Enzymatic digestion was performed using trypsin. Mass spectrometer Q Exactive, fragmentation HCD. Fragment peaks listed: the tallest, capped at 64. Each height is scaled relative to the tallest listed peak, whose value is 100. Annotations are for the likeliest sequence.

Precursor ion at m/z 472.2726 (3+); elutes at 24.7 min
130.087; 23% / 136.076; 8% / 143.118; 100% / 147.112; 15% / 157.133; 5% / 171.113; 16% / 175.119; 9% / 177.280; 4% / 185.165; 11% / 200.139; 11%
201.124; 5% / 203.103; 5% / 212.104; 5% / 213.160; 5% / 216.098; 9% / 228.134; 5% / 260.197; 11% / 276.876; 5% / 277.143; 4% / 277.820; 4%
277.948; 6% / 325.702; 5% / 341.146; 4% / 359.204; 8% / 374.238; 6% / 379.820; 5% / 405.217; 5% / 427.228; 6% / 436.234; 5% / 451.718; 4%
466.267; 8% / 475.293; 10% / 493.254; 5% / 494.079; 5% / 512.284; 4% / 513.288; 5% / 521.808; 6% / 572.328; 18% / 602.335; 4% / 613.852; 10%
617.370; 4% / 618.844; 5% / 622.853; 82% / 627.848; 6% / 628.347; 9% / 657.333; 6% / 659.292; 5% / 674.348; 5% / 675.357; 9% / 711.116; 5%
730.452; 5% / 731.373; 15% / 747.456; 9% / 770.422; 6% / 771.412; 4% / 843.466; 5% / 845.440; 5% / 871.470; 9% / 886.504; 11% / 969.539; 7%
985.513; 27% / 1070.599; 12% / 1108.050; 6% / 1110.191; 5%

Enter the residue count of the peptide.
It has 14 residues.

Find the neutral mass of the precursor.
From (m/z − 1.00728) × 3 we get 1413.796 Da.

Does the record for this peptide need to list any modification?
No modification to report.

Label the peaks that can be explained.
147.112 is y1, 260.197 is y2, 374.238 is y3, 475.293 is y4, 886.504 is y9, 521.808 is y10(2+), 572.328 is y11(2+), 622.853 is y12(2+), 171.113 is b2, 770.422 is b8, 130.087 is y1-NH3, 513.288 is y10-NH3(2+), 613.852 is y12-H2O(2+), 512.284 is b5-NH3, 405.217 is b9-H2O(2+), 143.118 is a2, 466.267 is prec-H2O(3+), 200.139 is NI-CO internal, 203.103 is TT internal, 216.098 is TN internal, 228.134 is NI internal, 359.204 is TTR internal

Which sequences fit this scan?
GLTTRPGSGLTNIK (confidence 99%)